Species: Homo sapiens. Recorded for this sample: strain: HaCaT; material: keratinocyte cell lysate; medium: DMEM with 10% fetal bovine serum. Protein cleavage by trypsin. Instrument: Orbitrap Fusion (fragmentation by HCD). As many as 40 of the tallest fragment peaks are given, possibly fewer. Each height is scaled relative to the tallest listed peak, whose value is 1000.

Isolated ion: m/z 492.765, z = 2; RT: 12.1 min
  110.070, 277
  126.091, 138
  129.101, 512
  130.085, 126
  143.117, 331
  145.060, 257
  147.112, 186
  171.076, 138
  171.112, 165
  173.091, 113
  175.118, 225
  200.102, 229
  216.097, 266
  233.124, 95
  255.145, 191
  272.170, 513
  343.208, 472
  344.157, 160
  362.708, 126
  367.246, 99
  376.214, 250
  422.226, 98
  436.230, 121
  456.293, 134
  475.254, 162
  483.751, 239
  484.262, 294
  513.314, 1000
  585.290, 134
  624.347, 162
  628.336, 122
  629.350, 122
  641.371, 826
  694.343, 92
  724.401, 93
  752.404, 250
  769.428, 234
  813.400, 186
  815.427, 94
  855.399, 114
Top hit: SGAQQGLAPR
How sure: confident
Lower-ranked matches: none found
Modified residues: none; Formula: C40H69N15O14; Explained intensity: 60%; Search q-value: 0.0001; From protein: Coiled-coil domain-containing protein 9B (CCDC9B, Q6ZUT6); Residues: 495-504; Organism: Homo sapiens
Peaks accounted for: 143.12 [internal-GL-CO], 145.06 [b2], 171.11 [internal-GL], 175.12 [y1], 200.10 [internal-AQ], 216.10 [b3], 255.15 [y2-NH3], 272.17 [y2], 343.21 [y3], 344.16 [b4], 456.29 [y4], 483.75 [precursor-H2O^2+], 513.31 [y5], 624.35 [y6-NH3], 641.37 [y6], 752.40 [y7-NH3], 769.43 [y7]